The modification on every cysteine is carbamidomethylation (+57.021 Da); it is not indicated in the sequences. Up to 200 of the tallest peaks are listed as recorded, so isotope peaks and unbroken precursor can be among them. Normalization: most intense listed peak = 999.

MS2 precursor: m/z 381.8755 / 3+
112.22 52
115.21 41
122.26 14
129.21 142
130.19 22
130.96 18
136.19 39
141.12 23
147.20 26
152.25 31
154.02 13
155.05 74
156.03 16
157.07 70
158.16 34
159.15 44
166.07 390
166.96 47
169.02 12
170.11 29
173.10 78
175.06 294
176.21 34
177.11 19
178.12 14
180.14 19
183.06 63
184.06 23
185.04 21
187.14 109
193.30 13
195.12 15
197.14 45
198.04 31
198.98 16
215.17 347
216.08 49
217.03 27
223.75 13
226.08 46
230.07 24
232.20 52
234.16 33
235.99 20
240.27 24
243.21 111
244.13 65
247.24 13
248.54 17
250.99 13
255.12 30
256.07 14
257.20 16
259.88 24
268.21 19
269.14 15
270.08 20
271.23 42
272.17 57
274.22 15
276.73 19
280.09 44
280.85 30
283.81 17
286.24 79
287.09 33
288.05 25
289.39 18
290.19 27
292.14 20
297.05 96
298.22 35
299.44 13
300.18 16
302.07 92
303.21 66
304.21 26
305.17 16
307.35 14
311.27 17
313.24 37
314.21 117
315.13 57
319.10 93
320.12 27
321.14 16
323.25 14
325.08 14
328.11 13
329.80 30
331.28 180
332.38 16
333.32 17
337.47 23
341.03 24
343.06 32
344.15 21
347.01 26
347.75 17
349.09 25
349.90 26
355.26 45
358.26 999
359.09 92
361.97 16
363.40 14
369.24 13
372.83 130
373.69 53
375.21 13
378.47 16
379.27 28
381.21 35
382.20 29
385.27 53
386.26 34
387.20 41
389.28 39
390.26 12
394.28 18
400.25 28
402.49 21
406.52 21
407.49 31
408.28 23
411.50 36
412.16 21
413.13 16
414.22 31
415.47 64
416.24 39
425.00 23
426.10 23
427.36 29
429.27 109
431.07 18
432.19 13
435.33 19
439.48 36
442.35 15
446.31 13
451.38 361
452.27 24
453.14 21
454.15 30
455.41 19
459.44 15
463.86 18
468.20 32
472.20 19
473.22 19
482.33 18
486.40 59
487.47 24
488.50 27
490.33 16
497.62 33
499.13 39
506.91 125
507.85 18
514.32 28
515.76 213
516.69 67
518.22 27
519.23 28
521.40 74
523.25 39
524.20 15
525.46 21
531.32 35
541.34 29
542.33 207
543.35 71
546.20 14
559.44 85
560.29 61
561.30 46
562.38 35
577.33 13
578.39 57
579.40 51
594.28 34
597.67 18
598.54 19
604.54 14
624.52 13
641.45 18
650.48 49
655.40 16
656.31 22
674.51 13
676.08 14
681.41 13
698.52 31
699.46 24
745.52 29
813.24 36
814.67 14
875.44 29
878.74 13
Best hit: LEADGVIDRR, 99%
Molecular formula: C47H82N16O17
Error: +0.2 ppm
Cleavages seen: 7 of 9
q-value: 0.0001
Protein: Transcriptional regulator (BK022_20520, A0A1S1P245)
Precursor neutral mass: 1142.605 Da
Peaks accounted for:
m/z 166.07: y2(2+)
m/z 175.06: y1
m/z 215.17: a2
m/z 243.21: b2
m/z 314.21: b3
m/z 331.28: y2
m/z 358.26: y6(2+)
m/z 429.27: b4
m/z 451.38: y8(2+)
m/z 506.91: y9-18(2+)
m/z 515.76: y9(2+)
m/z 542.33: y4-17
m/z 543.35: y4-17 13C
m/z 559.44: y4

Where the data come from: The sample was prepared from Methylorubrum extorquens PA1. Experimental condition: strain: PA1; material: bacterial cells. The peptides come from proteins digested with trypsin. For these measurements the instrument was Orbitrap Fusion and fragmentation was done by HCD. Expect fragment mass errors of up to 0.5 m/z.